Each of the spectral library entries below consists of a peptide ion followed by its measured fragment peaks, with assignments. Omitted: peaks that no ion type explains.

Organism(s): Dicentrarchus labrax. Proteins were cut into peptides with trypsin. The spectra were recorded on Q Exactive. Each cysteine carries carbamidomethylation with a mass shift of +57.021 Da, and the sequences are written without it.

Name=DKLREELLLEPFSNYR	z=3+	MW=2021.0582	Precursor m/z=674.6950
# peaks
175.119; I=19 (y1)
392.193; I=11 (y6^2)
499.288; I=8 (b8^2)
539.257; I=21 (y4)
686.325; I=25 (y5)
771.397; I=8 (b6)
783.378; I=100 (y6)
884.482; I=20 (b7)
912.414; I=19 (y7)
997.568; I=17 (b8)
1025.509; I=7 (y8)
1239.693; I=9 (b10)
1240.698; I=9 (b10+i)
Match confidence: very strong, 99%

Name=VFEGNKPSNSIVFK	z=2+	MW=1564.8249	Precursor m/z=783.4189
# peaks
120.081; I=80 (F immonium)
129.102; I=83 (y1-H2O)
130.086; I=27 (y1-NH3)
147.113; I=46 (y1)
219.149; I=63 (a2)
243.145; I=9 (int NK)
247.144; I=48 (b2)
276.170; I=12 (y2-H2O)
277.118; I=11 (int FE)
294.181; I=73 (y2)
299.137; I=6 (int PSN)
300.167; I=8 (int GNK)
334.139; I=7 (int FEG)
376.186; I=9 (b3)
386.167; I=7 (int PSNS)
393.249; I=28 (y3)
448.183; I=8 (int FEGN)
499.250; I=11 (int PSNSI)
595.829; I=7 (y11^2)
598.320; I=13 (int PSNSIV)
733.885; I=15 (y13^2)
794.443; I=7 (y7)
873.478; I=7 (y8-H2O)
891.492; I=100 (y8)
1019.591; I=12 (y9)
1060.505; I=11 (b10)
1145.588; I=6 (a11)
1173.589; I=16 (b11)
1190.650; I=12 (y11)
1272.657; I=7 (b12)
1319.690; I=9 (y12)
1320.701; I=9 (y12+i)
Match confidence: very strong, 99%

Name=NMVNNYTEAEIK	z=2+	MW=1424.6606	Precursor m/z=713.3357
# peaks
104.053; I=25 (M immonium)
129.102; I=34 (y1-H2O)
130.086; I=21 (y1-NH3)
147.113; I=35 (y1)
218.096; I=89 (a2)
246.091; I=100 (b2)
260.197; I=38 (y2)
314.170; I=32 (int AEI)
345.159; I=46 (b3)
690.364; I=27 (y6)
853.436; I=24 (y7)
1064.487; I=27 (y9-NH3)
1081.512; I=53 (y9)
Match confidence: very strong, 99%